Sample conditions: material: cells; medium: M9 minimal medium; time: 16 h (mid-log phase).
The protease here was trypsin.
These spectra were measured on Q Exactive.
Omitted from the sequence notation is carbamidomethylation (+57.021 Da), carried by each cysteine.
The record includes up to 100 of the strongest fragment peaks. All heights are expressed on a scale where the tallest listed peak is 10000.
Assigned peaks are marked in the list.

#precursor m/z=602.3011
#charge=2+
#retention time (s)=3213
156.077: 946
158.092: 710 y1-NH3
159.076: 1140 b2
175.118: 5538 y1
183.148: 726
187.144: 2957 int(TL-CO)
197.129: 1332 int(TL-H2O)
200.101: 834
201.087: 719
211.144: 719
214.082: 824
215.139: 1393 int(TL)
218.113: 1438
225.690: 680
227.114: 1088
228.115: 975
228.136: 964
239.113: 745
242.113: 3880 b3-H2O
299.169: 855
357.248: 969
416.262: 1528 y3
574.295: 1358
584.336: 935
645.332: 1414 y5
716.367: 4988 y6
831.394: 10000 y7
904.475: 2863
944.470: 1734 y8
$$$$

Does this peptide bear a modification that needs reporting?
No, nothing to report.

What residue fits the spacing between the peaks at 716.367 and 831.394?
Gap: 115.027 | Match: aspartate (D) | Residue mass: 115.027

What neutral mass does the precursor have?
The expression (m/z − 1.00728) × 2 evaluates to 1202.588 Da.

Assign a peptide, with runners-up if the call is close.
ASTLDANDQLR [0.99]

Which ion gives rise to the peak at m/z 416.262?
The ion at m/z 416.262 is y3, corresponding to the last 3 residues (QLR), charge 1+.

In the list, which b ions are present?
b2.